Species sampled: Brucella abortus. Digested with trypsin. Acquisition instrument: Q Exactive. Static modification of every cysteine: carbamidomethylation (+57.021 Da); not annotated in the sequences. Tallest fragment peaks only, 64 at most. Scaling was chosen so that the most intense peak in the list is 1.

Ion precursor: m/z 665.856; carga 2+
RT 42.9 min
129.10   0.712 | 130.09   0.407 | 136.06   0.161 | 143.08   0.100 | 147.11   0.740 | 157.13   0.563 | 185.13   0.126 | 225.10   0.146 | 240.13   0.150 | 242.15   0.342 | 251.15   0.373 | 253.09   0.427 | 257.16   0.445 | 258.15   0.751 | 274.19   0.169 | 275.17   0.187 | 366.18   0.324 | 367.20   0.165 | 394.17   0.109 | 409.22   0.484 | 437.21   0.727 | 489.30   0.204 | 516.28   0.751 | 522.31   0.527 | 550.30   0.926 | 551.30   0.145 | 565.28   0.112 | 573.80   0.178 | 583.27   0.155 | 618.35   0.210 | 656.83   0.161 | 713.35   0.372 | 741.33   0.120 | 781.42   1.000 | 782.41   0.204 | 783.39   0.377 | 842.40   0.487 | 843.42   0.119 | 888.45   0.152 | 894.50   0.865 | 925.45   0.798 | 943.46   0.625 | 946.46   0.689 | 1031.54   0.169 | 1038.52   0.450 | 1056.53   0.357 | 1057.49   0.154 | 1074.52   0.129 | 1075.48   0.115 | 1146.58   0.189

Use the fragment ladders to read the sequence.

The 2+ precursor ion, m/z 665.856, has neutral mass 1329.697 Da.

y series, C-terminal residue first, counted from water plus a proton (19.018):
y1 147.11: +128.09 = K
y2 275.17: +128.06 = Q
y4 489.30: +214.13 = a gap that may be L/I + T (this step gives no order)
y5 618.35: +129.05 = E
y6 781.42: +163.07 = Y
y7 894.50: +113.08 = L/I
y9 1146.58: +252.08 = a gap that may be D + H (this step gives no order)
From the last y ion to the intact peptide (MH+): 184.12 = a gap that may be A + L/I (this step gives no order)

b series, N-terminal end first, starting from the mass of a proton (1.007):
b2 185.13: +184.12 = a gap that may be A + L/I (this step gives no order)
b4 437.21: +252.08 = a gap that may be D + H (this step gives no order)
b5 550.30: +113.09 = L/I
b6 713.35: +163.05 = Y
b7 842.40: +129.05 = E
b8 943.46: +101.06 = T
b9 1056.53: +113.07 = L/I
Last b -> MH+ - H2O (whole peptide): 256.16 = a gap that may be K + Q (this step gives no order)

What the steps support is [184.12 Da][252.08 Da]LYETLQK; they leave the rest open. L stands for leucine or isoleucine, which have the same mass.

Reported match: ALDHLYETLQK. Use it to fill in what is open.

Gap 184.12 -> AL (184.121)
Gap 252.08 -> DH (252.086)
Calculated mass 1329.693 Da; observed 1329.697 Da.

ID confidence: 99%
Annotated peaks: 129.10 is y1-H2O; 130.09 is y1-NH3; 147.11 is y1; 157.13 is a2; 185.13 is b2; 225.10 is internal DH-CO; 242.15 is internal LQ; 251.15 is internal HL; 253.09 is internal DH; 257.16 is y2-H2O; 258.15 is y2-NH3; 275.17 is y2; 366.18 is internal LDH; 409.22 is a4; 437.21 is b4; 489.30 is y4; 516.28 is y8²⁺; 522.31 is a5; 550.30 is b5; 565.28 is y9-NH3²⁺; 573.80 is y9²⁺; 618.35 is y5; 713.35 is b6; 781.42 is y6; 842.40 is b7; 894.50 is y7; 925.45 is b8-H2O; 943.46 is b8; 1031.54 is y8; 1038.52 is b9-H2O; 1056.53 is b9; 1146.58 is y9